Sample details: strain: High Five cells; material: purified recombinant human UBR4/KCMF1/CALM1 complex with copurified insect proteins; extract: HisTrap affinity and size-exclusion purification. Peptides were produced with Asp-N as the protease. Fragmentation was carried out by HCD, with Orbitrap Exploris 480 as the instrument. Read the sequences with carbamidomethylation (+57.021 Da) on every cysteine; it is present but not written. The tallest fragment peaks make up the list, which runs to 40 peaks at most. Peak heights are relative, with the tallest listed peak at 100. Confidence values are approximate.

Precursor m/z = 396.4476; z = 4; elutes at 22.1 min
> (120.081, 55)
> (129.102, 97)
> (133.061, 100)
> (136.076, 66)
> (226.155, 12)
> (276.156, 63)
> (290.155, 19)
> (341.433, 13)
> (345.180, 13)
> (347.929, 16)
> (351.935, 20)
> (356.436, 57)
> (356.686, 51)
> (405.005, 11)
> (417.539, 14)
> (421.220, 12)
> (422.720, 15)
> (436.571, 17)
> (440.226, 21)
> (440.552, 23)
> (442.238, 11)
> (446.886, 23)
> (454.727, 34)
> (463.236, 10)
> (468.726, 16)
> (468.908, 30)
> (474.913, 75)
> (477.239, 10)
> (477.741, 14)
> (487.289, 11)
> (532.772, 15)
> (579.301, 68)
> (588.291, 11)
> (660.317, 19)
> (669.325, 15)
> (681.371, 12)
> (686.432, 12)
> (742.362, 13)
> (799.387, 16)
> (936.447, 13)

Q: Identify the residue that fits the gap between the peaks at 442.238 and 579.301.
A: The two peaks differ by 137.063; this matches histidine (H), residue mass 137.059.

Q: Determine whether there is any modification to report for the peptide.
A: None.

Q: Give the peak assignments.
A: y1 +N (133.061); b4 (442.238); b5 +H (579.301); b5^2+ (290.155); b6 +Y (742.362); b7 +G (799.387); b8 +H (936.447); b8^2+ (468.726); b9^2+ +K (532.772); b11^3+ +EG (417.539); b12^2+ +S (669.325); b10-H2O^2+ (588.291); b12-H2O^2+ (660.317); immonium Y (136.076)

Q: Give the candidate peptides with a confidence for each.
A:
* DARVHYGHKEGSLN: 99%

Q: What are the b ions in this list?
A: b4, b5, b6, b7, b8, b9, b11 and b12.